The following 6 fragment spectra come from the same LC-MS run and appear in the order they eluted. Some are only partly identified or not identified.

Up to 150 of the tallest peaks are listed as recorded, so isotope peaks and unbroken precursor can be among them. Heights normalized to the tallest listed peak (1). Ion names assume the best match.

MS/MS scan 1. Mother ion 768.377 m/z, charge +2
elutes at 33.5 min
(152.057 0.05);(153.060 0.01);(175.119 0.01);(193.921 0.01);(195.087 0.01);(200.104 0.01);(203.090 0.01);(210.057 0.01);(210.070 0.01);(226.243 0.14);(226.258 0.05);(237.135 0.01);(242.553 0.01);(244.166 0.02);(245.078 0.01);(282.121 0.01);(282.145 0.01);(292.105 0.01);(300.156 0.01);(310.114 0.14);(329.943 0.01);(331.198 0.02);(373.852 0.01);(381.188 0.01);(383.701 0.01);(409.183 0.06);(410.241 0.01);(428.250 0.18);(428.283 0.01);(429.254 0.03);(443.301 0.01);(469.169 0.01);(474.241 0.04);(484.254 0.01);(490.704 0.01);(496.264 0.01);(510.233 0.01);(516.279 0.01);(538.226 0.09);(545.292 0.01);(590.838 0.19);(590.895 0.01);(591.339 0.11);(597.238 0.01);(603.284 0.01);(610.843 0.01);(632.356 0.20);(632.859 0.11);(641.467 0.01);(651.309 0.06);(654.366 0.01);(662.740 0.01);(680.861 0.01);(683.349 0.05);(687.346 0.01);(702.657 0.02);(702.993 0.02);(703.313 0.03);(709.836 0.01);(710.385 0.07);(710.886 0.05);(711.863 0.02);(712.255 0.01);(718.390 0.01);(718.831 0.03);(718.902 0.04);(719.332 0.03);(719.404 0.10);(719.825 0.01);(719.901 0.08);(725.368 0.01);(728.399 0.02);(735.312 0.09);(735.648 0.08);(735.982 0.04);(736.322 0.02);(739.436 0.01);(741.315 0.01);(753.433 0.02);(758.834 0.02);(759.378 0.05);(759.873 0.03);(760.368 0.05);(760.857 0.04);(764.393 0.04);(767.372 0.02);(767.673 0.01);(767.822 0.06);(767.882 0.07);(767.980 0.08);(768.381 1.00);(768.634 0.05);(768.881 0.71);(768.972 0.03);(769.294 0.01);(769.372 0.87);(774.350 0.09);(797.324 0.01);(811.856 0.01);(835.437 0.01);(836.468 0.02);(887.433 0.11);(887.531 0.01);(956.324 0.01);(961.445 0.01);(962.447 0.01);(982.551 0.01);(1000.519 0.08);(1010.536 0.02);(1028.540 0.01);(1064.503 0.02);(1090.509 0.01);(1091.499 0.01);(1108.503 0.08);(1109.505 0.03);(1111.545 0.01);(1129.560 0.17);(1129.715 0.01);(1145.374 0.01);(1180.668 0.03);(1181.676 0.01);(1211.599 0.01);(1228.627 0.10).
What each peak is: y3 = 331.198, y4 = 428.250, y7 = 739.436, y11 = 1180.668, y11++ = 590.838, b7 = 797.324, b10 = 1108.503, b11++ = 603.284, y4-H2O = 410.241, y12-H3PO4++ = 632.356, b10-H3PO4 = 1010.536, parent-H2O++ = 759.378, parent++ = 768.381, internal PPS = 282.145, y4 isotope = 429.254, y11++ isotope = 591.339, y12-H3PO4++ isotope = 632.859, parent-H2O++ isotope = 759.873, parent++ isotope = 768.881, b10 isotope = 1109.505, y11 isotope = 1181.676
Best hit: SST(+79.97)PTSRPTLPPSK, likely, 70%; alternatively S(+79.97)STPTSRPTLPPSK, long shot, 15%
These differ only in where the modification sits.

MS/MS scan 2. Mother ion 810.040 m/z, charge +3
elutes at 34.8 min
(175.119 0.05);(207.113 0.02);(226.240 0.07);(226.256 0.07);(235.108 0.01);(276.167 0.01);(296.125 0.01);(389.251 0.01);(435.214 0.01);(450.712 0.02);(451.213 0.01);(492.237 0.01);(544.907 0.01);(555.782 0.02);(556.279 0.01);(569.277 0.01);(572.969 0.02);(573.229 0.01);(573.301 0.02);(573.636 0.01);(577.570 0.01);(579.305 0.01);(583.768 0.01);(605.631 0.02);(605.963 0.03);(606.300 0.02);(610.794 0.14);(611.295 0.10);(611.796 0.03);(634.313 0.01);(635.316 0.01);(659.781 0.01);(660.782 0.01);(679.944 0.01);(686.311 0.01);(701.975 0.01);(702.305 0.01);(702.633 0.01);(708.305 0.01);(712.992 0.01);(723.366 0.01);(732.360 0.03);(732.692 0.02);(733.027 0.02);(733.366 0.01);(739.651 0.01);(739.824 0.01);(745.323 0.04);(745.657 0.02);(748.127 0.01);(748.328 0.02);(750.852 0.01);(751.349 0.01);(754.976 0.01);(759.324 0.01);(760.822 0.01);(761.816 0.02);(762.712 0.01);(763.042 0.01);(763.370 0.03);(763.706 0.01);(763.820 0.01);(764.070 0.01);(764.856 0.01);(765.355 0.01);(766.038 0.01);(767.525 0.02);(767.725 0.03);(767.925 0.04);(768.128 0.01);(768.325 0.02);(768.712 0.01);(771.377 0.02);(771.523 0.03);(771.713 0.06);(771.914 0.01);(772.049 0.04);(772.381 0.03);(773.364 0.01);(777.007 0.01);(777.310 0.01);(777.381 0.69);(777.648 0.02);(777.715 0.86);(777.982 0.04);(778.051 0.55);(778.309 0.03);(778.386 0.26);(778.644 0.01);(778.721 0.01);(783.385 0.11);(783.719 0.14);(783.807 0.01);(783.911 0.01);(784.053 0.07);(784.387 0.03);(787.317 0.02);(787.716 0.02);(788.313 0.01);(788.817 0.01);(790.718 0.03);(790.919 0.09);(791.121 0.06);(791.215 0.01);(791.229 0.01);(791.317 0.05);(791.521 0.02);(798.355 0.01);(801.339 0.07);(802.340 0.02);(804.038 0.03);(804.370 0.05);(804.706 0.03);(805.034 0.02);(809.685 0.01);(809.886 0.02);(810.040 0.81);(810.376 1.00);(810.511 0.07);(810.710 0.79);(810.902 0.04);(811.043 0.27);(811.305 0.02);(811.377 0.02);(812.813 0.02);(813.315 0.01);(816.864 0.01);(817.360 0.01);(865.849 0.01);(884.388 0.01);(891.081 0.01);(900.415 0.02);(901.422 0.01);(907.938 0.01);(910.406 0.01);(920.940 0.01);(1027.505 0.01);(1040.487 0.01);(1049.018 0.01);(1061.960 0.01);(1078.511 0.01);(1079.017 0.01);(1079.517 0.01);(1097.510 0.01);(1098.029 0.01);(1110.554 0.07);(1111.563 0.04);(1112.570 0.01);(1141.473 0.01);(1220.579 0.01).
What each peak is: y1 = 175.119, y6 = 634.313, y8 = 900.415, y8++ = 450.712, y10 = 1110.554, y10++ = 555.782, y15++ = 907.938, y18++ = 1097.510, b2 = 235.108, b7 = 884.388, b9++ = 569.277, b10++ = 659.781, b11++ = 708.305, b12++ = 764.856, b10-H3PO4 = 1220.579, b10-H3PO4++ = 610.794, b19-H3PO4++ = 1078.511, a2 = 207.113, parent-H3PO4+++ = 777.381, parent-H2O+++ = 804.038, parent-NH3+++ = 804.370, parent+++ = 810.040, internal PIHESA = 635.316, y8++ isotope = 451.213, y10++ isotope = 556.279, b10-H3PO4++ isotope = 611.295, b10-H3PO4++ 2nd isotope = 611.796, b12++ isotope = 765.355, parent-H3PO4+++ isotope = 777.715, parent-H3PO4+++ 2nd isotope = 778.051, parent-H3PO4+++ 3rd isotope = 778.386, parent-NH3+++ isotope = 804.706, parent-NH3+++ 2nd isotope = 805.034, parent+++ isotope = 810.376, parent+++ 2nd isotope = 810.710, parent+++ 3rd isotope = 811.043, y8 isotope = 901.422, b19-H3PO4++ isotope = 1079.017, b19-H3PO4++ 2nd isotope = 1079.517, y10 isotope = 1111.563, y10 2nd isotope = 1112.570
Best hit: YATYDNRPRT(+79.97)PIHESAATER, near certain, 98%

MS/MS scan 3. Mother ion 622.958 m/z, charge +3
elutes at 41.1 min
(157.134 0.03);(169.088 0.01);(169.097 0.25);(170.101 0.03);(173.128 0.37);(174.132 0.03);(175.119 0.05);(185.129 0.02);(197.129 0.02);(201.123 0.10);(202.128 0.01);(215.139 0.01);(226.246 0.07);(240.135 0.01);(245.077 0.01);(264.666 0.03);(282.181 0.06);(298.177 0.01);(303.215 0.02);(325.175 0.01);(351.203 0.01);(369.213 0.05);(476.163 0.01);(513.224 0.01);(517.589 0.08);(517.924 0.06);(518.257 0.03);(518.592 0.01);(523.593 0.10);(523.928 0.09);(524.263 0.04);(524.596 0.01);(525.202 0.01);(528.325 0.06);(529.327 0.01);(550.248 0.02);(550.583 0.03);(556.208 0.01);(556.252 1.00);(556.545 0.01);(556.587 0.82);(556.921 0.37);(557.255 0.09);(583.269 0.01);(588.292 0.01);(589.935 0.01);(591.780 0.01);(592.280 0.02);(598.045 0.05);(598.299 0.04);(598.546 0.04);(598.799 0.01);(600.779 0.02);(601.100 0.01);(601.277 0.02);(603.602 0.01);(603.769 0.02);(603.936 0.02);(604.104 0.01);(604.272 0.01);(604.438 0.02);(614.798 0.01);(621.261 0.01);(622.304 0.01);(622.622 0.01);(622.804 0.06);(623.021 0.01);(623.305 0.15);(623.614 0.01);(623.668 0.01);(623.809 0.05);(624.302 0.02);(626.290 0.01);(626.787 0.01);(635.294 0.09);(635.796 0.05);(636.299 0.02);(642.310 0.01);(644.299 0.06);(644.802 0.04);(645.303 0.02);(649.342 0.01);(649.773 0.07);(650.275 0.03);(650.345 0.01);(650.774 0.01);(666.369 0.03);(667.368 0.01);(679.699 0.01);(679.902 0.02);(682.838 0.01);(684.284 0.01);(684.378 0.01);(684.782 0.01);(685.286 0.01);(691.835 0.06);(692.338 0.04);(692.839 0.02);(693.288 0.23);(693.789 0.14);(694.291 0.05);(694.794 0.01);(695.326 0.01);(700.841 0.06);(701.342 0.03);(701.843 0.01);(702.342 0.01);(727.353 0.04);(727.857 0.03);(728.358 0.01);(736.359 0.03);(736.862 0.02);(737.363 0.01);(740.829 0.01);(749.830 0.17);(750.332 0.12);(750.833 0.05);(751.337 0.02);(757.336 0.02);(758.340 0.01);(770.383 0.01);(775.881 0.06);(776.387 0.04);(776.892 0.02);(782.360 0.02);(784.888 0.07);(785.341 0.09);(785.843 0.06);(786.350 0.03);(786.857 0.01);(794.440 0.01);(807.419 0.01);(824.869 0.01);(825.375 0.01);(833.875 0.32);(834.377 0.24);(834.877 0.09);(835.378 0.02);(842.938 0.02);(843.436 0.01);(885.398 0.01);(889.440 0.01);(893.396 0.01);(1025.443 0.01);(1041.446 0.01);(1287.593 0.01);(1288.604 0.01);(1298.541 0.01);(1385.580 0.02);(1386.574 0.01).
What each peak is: y1 = 175.119, y2 = 303.215, y4 = 528.325, y4++ = 264.666, y5 = 695.326, y6 = 782.360, y8 = 1025.443, y8++ = 513.224, y10++ = 621.261, y11 = 1298.541, y11++ = 649.773, y12 = 1385.580, y12++ = 693.288, y13++ = 749.830, y15++ = 833.875, y15+++ = 556.252, b2 = 201.123, b3 = 298.177, b4 = 369.213, y6-H3PO4 = 684.378, y11-H3PO4++ = 600.779, y12-H3PO4 = 1287.593, y12-H3PO4++ = 644.299, y12-H2O++ = 684.284, y13-H3PO4++ = 700.841, y13-H2O++ = 740.829, y14-H3PO4++ = 736.359, y15-H3PO4++ = 784.888, y15-H2O++ = 824.869, b4-H2O = 351.203, a2 = 173.128, internal AI-CO = 157.134, internal PA = 169.097, internal AI = 185.129, internal ED = 245.077, internal LPA = 282.181, internal PA isotope = 170.101, a2 isotope = 174.132, b2 isotope = 202.128, y4 isotope = 529.327, y15+++ isotope = 556.587, y15+++ 2nd isotope = 556.921, y15+++ 3rd isotope = 557.255, y11-H3PO4++ isotope = 601.277, y12-H3PO4++ isotope = 644.802, y12-H3PO4++ 2nd isotope = 645.303, y11++ isotope = 650.275, y11++ 2nd isotope = 650.774, y12-H2O++ isotope = 684.782, y12-H2O++ 2nd isotope = 685.286, y12++ isotope = 693.789, y12++ 2nd isotope = 694.291, y12++ 3rd isotope = 694.794, y13-H3PO4++ isotope = 701.342, y13-H3PO4++ 2nd isotope = 701.843, y13-H3PO4++ 3rd isotope = 702.342, y14-H3PO4++ isotope = 736.862, y14-H3PO4++ 2nd isotope = 737.363, y13++ isotope = 750.332, y13++ 2nd isotope = 750.833, y13++ 3rd isotope = 751.337, y15-H2O++ isotope = 825.375, y15++ isotope = 834.377, y15++ 2nd isotope = 834.877, y15++ 3rd isotope = 835.378, y12-H3PO4 isotope = 1288.604, y12 isotope = 1386.574
Best hit: SLPAISGSEDQSS(+79.97)PQKR, likely, 80%; alternatively SLPAISGSEDQS(+79.97)SPQKR, long shot, 20%
These differ only in where the modification sits.

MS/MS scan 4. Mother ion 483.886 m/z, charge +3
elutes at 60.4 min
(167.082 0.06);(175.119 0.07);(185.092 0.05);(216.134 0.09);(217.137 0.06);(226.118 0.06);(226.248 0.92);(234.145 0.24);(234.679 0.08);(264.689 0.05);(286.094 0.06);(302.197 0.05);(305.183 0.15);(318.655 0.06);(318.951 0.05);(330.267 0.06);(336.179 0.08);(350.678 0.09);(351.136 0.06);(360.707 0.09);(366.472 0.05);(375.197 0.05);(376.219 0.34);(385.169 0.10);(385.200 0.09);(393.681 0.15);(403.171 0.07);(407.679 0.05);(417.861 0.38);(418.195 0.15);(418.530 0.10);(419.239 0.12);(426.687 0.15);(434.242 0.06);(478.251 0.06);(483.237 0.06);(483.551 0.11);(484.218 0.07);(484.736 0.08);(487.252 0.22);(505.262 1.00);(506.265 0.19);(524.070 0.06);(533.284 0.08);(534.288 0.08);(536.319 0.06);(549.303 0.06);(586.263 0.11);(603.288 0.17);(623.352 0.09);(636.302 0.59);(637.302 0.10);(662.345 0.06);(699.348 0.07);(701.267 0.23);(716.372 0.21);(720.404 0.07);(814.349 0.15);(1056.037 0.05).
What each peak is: y2 = 234.145, y3 = 305.183, y4 = 376.219, y5 = 505.262, y6 = 636.302, y6++ = 318.655, y7++ = 375.197, b2 = 216.134, b6 = 701.267, b6++ = 351.136, b7 = 814.349, b7++ = 407.679, y5-H2O = 487.252, b6-H3PO4 = 603.288, b7-H3PO4 = 716.372, y5 isotope = 506.265, y6 isotope = 637.302
Best hit: SKS(+79.97)FGNLMEAASK, likely, 75%; alternatively S(+79.97)KSFGNLMEAASK, long shot, 25%
These differ only in where the modification sits.

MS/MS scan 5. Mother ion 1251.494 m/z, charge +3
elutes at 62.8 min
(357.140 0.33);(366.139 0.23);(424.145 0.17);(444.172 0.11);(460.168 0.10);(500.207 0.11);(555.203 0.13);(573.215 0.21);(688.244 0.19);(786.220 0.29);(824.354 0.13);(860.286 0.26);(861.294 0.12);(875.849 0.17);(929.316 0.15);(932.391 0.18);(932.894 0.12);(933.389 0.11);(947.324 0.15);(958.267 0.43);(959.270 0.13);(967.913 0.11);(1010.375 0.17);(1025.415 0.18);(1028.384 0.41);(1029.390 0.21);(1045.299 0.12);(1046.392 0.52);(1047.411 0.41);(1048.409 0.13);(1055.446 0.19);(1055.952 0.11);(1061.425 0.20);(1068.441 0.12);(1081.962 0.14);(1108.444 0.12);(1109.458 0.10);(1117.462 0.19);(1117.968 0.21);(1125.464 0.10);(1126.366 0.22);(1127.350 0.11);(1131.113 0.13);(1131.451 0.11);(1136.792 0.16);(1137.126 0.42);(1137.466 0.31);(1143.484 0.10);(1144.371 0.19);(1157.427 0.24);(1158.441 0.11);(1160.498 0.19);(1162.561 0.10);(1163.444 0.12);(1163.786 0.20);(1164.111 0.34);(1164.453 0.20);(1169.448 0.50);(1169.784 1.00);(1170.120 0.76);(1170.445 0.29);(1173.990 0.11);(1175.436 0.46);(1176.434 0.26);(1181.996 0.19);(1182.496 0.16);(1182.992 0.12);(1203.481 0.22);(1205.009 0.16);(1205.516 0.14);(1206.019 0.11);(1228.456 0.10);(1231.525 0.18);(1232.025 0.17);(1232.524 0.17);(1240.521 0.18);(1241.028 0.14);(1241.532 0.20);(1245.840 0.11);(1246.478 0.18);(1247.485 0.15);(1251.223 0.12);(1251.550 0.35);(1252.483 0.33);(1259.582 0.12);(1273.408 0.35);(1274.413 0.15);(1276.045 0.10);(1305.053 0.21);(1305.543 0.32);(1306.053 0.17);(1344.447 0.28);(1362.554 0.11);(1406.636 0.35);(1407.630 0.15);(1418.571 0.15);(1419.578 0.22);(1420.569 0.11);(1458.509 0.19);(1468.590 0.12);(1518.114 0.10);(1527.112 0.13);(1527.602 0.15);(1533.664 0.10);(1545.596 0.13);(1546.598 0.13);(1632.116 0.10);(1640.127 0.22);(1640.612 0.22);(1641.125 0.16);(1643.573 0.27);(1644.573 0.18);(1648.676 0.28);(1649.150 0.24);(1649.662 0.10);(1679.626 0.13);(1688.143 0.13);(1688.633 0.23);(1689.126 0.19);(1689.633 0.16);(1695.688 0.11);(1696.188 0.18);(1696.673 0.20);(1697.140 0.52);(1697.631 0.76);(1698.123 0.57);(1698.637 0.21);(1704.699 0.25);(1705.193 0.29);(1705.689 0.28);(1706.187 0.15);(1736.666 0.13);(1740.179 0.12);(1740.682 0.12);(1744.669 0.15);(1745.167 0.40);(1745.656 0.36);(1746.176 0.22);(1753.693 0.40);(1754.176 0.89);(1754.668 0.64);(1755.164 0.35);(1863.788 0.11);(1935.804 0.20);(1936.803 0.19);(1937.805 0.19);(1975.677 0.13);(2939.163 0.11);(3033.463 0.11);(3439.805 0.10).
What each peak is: y10 = 1162.561, y12 = 1406.636, y19++ = 1055.446, y22++ = 1205.009, y23++ = 1240.521, y24++ = 1305.053, b7 = 786.220, b9 = 958.267, b10 = 1045.299, b11 = 1144.371, b12 = 1273.408, b13 = 1344.447, b14 = 1458.509, b16 = 1643.573, b31++ = 1640.127, b32++ = 1697.140, b33++ = 1753.693, y11-H2O = 1259.582, y20-H2O++ = 1081.962, y23-H2O++ = 1231.525, b4-H3PO4 = 357.140, b5-H3PO4 = 444.172, b6-H3PO4 = 573.215, b7-H3PO4 = 688.244, b9-H3PO4 = 860.286, b10-H3PO4 = 947.324, b11-H3PO4 = 1046.392, b11-H2O = 1126.366, b12-H3PO4 = 1175.436, b13-H3PO4 = 1246.478, b16-H3PO4 = 1545.596, b28-H3PO4++ = 1418.571, b32-H2O++ = 1688.143, b33-H3PO4++ = 1704.699, b33-H2O++ = 1744.669, b33-NH3++ = 1745.167, parent-NH3+++ = 1245.840, internal SEEN = 460.168, b9-H3PO4 isotope = 861.294, b9 isotope = 959.270, y19++ isotope = 1055.952, b12-H3PO4 isotope = 1176.434, y22++ isotope = 1205.516, y22++ 2nd isotope = 1206.019, y23-H2O++ isotope = 1232.025, y23-H2O++ 2nd isotope = 1232.524, y23++ isotope = 1241.028, y23++ 2nd isotope = 1241.532, b13-H3PO4 isotope = 1247.485, b12 isotope = 1274.413, y12 isotope = 1407.630, b16-H3PO4 isotope = 1546.598, b16 isotope = 1644.573, b32-H2O++ isotope = 1688.633, b32-H2O++ 2nd isotope = 1689.126, b32-H2O++ 3rd isotope = 1689.633, b32++ isotope = 1697.631, b32++ 2nd isotope = 1698.123, b32++ 3rd isotope = 1698.637, b33-H3PO4++ isotope = 1705.193, b33-H3PO4++ 2nd isotope = 1705.689, b33-H3PO4++ 3rd isotope = 1706.187, b33-NH3++ isotope = 1745.656
Best hit: S(+79.97)ASESEDGDSVEANNASEDGDTVEDKNTSEENIVE, toss-up, 60%; alternatively SAS(+79.97)ESEDGDSVEANNASEDGDTVEDKNTSEENIVE, long shot, 30%; alternatively SASES(+79.97)EDGDSVEANNASEDGDTVEDKNTSEENIVE, long shot, 5%
These differ only in where the modification sits.

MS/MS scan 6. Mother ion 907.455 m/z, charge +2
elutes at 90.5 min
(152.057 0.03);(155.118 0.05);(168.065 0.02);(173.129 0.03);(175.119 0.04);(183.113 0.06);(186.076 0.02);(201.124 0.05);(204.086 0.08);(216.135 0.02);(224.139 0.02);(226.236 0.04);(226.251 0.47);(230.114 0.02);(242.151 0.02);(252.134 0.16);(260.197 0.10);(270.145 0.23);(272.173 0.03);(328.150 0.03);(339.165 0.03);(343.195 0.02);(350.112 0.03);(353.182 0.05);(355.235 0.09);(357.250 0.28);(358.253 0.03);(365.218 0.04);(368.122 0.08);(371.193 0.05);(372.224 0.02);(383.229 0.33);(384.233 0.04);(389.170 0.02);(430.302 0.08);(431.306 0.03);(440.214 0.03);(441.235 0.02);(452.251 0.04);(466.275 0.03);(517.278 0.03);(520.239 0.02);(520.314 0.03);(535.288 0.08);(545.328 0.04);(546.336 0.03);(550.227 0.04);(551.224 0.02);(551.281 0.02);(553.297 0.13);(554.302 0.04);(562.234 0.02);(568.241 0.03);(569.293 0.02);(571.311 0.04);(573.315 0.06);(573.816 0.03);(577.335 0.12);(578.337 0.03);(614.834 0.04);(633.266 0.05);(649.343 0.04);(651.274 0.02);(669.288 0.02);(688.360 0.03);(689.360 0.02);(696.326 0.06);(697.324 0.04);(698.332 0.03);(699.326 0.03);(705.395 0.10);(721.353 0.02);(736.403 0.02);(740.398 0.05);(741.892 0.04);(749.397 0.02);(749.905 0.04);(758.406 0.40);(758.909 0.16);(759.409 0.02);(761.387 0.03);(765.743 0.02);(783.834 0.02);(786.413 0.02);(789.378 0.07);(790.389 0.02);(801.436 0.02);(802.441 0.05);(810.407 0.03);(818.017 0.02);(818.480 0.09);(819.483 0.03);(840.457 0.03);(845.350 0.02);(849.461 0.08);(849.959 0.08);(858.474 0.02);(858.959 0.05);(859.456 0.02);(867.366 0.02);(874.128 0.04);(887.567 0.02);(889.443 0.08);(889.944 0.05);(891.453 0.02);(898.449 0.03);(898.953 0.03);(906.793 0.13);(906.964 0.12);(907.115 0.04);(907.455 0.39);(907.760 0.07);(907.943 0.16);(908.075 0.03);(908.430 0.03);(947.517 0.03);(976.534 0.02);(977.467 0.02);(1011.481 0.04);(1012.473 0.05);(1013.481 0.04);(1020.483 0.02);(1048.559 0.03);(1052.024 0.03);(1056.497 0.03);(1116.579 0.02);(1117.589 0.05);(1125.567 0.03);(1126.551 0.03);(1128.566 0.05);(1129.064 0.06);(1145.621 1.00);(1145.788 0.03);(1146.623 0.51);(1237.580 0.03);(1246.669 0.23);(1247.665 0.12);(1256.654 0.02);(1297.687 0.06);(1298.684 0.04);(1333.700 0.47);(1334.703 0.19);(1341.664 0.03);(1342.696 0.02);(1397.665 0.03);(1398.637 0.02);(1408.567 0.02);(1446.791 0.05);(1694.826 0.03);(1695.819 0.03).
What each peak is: y2 = 260.197, y3 = 357.250, y4 = 520.314, y5 = 577.335, y6 = 705.395, y7 = 818.480, y8 = 947.517, y10 = 1145.621, y10++ = 573.315, y11 = 1246.669, y12 = 1333.700, y13 = 1446.791, b2 = 201.124, b3 = 368.122, b5 = 568.241, b6 = 669.288, b11 = 1237.580, y11-H2O++ = 614.834, y14-H3PO4++ = 758.406, b2-H2O = 183.113, b3-H3PO4 = 270.145, b3-H2O = 350.112, b4-H3PO4 = 383.229, b5-H2O = 550.227, b6-H3PO4 = 571.311, b6-H2O = 651.274, a2 = 173.129, parent-H3PO4++ = 858.474, parent-H2O++ = 898.449, parent++ = 907.455, internal IQ = 242.151, internal PTE = 328.150, internal EIQ-H2O = 353.182, internal EIQ = 371.193, internal PTEI = 441.235, internal PTEIQ = 569.293, y3 isotope = 358.253, b4-H3PO4 isotope = 384.233, y10++ isotope = 573.816, y5 isotope = 578.337, y14-H3PO4++ isotope = 758.909, y14-H3PO4++ 2nd isotope = 759.409, y7 isotope = 819.483, parent-H2O++ isotope = 898.953, y10 isotope = 1146.623, y11 isotope = 1247.665, y12 isotope = 1334.703
Best hit: LSS(+79.97)ISTPTEIQGYPIK, very likely, 95%

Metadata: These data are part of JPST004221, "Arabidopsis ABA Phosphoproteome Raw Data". Source organism: Arabidopsis thaliana. Sample details: strain: Col-0; genotype: wild type; material: root; treatment: abscisic acid (ABA); dose: 50 µM; time: 0 min; extract: phosphopeptide enrichment (HAMMOC). Peptides were generated by digestion with trypsin. Data were collected with HCD fragmentation on Q Exactive.